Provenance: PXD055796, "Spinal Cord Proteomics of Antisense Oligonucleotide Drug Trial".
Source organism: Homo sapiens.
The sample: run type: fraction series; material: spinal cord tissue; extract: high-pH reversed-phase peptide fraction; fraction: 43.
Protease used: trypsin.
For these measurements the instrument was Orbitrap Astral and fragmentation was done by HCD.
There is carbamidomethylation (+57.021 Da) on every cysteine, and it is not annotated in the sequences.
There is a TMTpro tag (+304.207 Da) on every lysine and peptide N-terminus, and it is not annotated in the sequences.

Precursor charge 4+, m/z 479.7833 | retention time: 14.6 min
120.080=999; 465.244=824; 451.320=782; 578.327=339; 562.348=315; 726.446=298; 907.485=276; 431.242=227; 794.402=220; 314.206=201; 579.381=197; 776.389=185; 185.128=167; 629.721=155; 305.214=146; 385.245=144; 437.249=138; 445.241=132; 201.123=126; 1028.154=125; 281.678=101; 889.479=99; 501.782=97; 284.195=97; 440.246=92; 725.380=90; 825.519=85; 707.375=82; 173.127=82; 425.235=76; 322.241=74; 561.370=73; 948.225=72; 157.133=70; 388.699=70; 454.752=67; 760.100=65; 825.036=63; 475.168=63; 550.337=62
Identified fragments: 451.320 y1 +K, 579.381 y2 +Q, 726.446 y3 +F, 825.519 y4 +V, 465.244 b1 +C, 578.327 b2 +I, 707.375 b3 +E, 794.402 b4 +S, 907.485 b5 +L, 561.370 y2-H2O, 562.348 y2-NH3, 281.678 y2-NH3²⁺, 776.389 b4-H2O, 889.479 b5-H2O, 437.249 a1, 550.337 a2, 157.133 int IA-CO, 173.127 int SL-CO, 185.128 int IA, 201.123 int SL, 284.195 int IAV, 314.206 int SLI, 385.245 int SLIA, 120.080 immonium F, 305.214 cleaved tag
Top candidate: CIESLIAVFQK [99%]
Modifications: only the fixed ones
Molecular formula: C75[13C]14H148N16[15N]4O23S
Mass error: -3.0 ppm
Intensity explained: 81%
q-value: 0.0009
Protein match: Protein S100-A11 (S100A11, P31949)
Protein positions: 13-23
Observed mass: 1915.104 Da
Residues the ladder does not order: I6-A7